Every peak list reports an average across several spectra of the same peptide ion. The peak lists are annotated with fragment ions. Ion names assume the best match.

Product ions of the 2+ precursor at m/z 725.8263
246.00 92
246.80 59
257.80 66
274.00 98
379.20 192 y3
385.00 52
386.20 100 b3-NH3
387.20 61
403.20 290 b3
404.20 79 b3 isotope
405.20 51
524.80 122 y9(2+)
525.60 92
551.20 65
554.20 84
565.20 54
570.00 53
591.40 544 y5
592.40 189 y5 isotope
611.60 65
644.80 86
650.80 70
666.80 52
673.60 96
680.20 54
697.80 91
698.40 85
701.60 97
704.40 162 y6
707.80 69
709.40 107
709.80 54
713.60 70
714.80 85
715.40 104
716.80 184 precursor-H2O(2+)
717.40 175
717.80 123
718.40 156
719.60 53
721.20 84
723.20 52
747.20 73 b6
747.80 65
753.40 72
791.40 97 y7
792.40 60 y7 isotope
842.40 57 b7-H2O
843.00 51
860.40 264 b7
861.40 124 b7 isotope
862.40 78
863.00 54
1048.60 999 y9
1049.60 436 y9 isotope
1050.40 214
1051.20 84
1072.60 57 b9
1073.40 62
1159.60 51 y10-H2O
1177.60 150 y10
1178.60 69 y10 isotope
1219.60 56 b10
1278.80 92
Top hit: C[Carbamidomethyl]IEPC[Carbamidomethyl]SLPDFGR - 0.99
Theoretical neutral mass: 1449.6381 Da
Share of listed intensity explained: 56%
Bonds covered: 7 of 11
Stretches of unproven order: C1-I2, P4-C5, P8-D9, G11-R12

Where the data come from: In terms of species, the sample is from Danio rerio. Peptides were fragmented with CID. Expect fragment mass errors of up to 0.5 m/z.